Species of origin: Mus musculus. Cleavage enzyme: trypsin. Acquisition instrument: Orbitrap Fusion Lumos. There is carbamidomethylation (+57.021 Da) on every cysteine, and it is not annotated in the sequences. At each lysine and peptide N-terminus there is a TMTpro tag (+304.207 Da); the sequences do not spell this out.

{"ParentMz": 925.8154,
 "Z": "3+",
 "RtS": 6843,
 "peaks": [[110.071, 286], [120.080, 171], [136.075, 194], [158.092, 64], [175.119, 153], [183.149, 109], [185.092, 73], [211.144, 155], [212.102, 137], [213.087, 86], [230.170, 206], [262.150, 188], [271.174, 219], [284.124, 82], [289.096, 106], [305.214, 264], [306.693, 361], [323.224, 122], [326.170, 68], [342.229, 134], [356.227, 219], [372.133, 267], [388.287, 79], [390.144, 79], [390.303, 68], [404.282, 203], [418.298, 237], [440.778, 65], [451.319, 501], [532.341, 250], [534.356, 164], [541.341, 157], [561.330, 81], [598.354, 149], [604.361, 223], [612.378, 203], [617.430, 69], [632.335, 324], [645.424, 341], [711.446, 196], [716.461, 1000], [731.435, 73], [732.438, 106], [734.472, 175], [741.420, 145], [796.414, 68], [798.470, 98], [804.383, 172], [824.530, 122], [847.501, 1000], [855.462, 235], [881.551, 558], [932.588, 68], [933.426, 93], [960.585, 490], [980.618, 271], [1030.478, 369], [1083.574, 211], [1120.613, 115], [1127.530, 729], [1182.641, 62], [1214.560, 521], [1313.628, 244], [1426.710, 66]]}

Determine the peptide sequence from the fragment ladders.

A precursor at m/z 925.8154 with charge 3+ means a neutral mass of 2774.424 Da.

We read the y series from the C-terminus, starting from water plus a proton (19.018):
y1 175.119: +156.101 = R
y2 262.150: +87.031 = S
y? 632.335: +370.185 = a gap, left open
y? 804.383: +172.048 = possibly D + G
y? 933.426: +129.043 = E
y? 1030.478: +97.052 = P
y? 1127.530: +97.052 = P
y? 1214.560: +87.030 = S
y? 1313.628: +99.068 = V
y? 1426.710: +113.082 = L/I
Delta mass, final y ion to intact peptide (MH+): 1348.72 = a gap, left open

Starting from a proton (1.007), the b series reads from the N-terminus:
b1 418.298: +417.291 = L/I with the terminal +304.21
b2 532.341: +114.043 = N
b3 645.424: +113.083 = L/I
b4 716.461: +71.037 = A
b5 847.501: +131.040 = M
b6 960.585: +113.084 = L/I
b7 1120.613: +160.028 = C(+57.02)

b 1120.613 plus y 1426.710 differs from the neutral mass plus two protons by 229.12 = possibly Q + T

Reading, N- to C-terminus: LNLAMLC[229.12]LVSPPE[172.048][370.185]SR (unresolved stretches are given as masses). Read L as L or I.

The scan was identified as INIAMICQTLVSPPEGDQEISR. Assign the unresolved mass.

Gap 229.12 -> QT (229.106)
Gap 172.048 -> GD (172.048)
Gap 370.185 -> QEI (370.185)
Peptide mass: 2774.427 Da (calculated).

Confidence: 99%
Peak assignments: 158.09 -> y1-NH3, 175.12 -> y1, 185.09 -> internal SP, 262.15 -> y2, 284.12 -> internal PEG, 289.10 -> internal CQ, 305.21 -> cleaved tag, 372.13 -> internal CQT-H2O, 390.14 -> internal CQT, 390.30 -> a1, 418.30 -> b1, 532.34 -> b2, 617.43 -> a3, 632.34 -> y5, 645.42 -> b3, 716.46 -> b4, 804.38 -> y7, 847.50 -> b5, 932.59 -> a6, 933.43 -> y8, 960.59 -> b6, 1030.48 -> y9, 1120.61 -> b7, 1127.53 -> y10, 1214.56 -> y11, 1313.63 -> y12, 1426.71 -> y13